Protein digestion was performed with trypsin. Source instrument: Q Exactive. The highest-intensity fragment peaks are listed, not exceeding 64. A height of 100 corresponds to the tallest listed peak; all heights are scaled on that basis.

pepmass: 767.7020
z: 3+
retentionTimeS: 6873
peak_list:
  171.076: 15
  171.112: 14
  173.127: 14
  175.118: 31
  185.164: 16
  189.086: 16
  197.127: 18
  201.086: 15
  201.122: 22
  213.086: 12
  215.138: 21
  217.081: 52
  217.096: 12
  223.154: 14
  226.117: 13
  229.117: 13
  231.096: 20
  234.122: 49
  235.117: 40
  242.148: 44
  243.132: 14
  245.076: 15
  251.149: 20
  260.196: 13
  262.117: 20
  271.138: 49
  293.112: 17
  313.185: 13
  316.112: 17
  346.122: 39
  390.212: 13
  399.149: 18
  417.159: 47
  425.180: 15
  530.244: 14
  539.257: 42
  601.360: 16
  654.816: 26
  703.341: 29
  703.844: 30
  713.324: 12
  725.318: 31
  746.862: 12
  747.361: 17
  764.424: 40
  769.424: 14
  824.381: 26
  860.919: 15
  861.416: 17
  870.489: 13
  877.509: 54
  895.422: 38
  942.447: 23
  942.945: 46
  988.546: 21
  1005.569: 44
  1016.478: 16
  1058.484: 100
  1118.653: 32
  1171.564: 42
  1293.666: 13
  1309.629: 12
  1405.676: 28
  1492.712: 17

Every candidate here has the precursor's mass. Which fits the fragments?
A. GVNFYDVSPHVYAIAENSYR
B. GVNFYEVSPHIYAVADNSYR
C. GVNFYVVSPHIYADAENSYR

Answer B: GVNFYEVSPHIYAVADNSYR. The matched b and y ions number 5 for A, 16 for B and 5 for C.

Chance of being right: 99%
Interpreted peaks: y1 175.118, internal-AVA 242.148, b3 271.138, internal-NFY 425.180, y4 539.257, y11++ 654.816, y12++ 703.341, b12++ 703.844, y6 725.318, y13++ 746.862, y13++ M+1 747.361, y7 824.381, y15++ 860.919, y15++ M+1 861.416, y8 895.422, y16++ 942.447, y16++ M+1 942.945, y9 1058.484, y10 1171.564, y12 1405.676, y13 1492.712